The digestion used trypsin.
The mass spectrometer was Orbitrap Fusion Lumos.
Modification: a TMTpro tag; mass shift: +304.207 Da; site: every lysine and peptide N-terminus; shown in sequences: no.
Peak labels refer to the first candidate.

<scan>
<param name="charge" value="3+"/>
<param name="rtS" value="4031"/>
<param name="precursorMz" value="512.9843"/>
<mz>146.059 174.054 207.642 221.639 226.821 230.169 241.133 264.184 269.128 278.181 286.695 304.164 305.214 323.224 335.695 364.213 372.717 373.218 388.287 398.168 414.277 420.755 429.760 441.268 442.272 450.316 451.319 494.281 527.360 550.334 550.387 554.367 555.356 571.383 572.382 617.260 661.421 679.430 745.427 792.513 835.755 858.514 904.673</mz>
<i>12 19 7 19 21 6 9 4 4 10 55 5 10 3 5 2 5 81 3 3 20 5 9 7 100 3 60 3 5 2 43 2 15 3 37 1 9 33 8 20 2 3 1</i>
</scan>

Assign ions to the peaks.
451.319 y1 | 550.387 y2 | 679.430 y3 | 792.513 y4 | 442.272 b1 | 221.639 b1²⁺ | 555.356 b2 | 278.181 b2²⁺ | 745.427 b3 | 373.218 b3²⁺ | 858.514 b4 | 429.760 b4²⁺ | 494.281 b5²⁺ | 661.421 y3-H2O | 364.213 b3-H2O²⁺ | 420.755 b4-H2O²⁺ | 414.277 a1 | 527.360 a2 | 304.164 internal LW[Trp->Kynurenin] | 305.214 whole tag

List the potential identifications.
HLW[Trp->Kynurenin]LEVK
How sure: 0.90

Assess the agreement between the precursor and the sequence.
The calculated m/z equals 512.9846; accordingly, the error equals -0.7 ppm.

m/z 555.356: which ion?
m/z 555.356 is b2: the first 2 residues (HL), charge 1+.

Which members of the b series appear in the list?
b1, b2, b3, b4 and b5.

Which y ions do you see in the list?
y1, y2, y3 and y4.